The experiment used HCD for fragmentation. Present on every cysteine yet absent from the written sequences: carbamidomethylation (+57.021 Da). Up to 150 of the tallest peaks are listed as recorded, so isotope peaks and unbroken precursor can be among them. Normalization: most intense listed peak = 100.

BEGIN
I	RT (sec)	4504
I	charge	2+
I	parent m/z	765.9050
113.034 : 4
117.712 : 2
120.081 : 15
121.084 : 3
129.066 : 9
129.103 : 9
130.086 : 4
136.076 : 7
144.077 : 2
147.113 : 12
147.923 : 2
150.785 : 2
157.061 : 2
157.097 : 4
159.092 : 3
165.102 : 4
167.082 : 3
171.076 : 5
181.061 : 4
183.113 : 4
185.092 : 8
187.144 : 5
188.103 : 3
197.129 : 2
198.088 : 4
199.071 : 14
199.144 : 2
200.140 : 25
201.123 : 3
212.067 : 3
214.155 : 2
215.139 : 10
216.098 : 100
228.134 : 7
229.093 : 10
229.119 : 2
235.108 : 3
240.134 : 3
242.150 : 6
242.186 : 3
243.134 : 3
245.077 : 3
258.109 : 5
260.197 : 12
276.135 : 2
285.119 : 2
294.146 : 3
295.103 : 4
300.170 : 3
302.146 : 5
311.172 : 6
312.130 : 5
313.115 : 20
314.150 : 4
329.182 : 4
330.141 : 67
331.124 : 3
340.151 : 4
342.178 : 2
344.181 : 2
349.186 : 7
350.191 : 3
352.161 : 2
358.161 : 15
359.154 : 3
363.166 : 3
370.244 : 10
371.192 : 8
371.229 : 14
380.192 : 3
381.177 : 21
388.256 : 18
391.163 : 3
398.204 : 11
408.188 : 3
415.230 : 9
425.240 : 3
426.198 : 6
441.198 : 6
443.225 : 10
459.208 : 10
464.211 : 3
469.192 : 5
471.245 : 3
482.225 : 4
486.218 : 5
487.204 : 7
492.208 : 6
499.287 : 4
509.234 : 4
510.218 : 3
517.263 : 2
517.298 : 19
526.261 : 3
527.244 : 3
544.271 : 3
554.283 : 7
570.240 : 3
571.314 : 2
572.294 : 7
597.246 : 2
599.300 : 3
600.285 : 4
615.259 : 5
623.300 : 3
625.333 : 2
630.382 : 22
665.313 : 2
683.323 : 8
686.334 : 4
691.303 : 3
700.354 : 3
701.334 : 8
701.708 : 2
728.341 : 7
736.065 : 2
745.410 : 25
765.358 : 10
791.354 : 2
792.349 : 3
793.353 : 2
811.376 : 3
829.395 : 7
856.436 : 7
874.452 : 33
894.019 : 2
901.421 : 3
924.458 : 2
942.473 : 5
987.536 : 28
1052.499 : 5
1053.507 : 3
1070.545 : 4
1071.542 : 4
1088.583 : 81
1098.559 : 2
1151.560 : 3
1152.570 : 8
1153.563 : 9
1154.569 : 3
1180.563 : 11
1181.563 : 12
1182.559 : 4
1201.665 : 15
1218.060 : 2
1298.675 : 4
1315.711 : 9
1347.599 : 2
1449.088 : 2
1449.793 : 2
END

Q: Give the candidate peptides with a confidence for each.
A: {"TNNITLEDLEQLK": 0.99}

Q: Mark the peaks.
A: {"147.113": "y1", "260.197": "y2", "388.256": "y3", "517.298": "y4", "630.382": "y5", "745.410": "y6", "874.452": "y7", "987.536": "y8", "1088.583": "y9", "1201.665": "y10", "1315.711": "y11", "216.098": "b2", "330.141": "b3", "443.225": "b4", "544.271": "b5", "901.421": "b8", "129.103": "y1-H2O", "130.086": "y1-NH3", "242.186": "y2-H2O", "370.244": "y3-H2O", "371.229": "y3-NH3", "499.287": "y4-H2O", "856.436": "y7-H2O", "1298.675": "y11-NH3", "198.088": "b2-H2O", "199.071": "b2-NH3", "312.130": "b3-H2O", "313.115": "b3-NH3", "426.198": "b4-NH3", "526.261": "b5-H2O", "527.244": "b5-NH3", "188.103": "a2", "302.146": "a3", "415.230": "a4", "187.144": "int IT-CO", "197.129": "int IT-H2O", "200.140": "int NI-CO", "201.123": "int DL-CO", "214.155": "int QL-CO", "215.139": "int IT", "228.134": "int NI", "229.093": "int NN", "229.119": "int DL", "242.150": "int QL", "243.134": "int LE", "245.077": "int ED", "258.109": "int EQ", "311.172": "int NIT-H2O", "329.182": "int NIT", "340.151": "int LED-H2O", "342.178": "int NNI", "344.181": "int TLE", "358.161": "int LED", "371.192": "int LEQ", "459.208": "int TLED", "471.245": "int LEDL", "486.218": "int DLEQ", "487.204": "int EDLE"}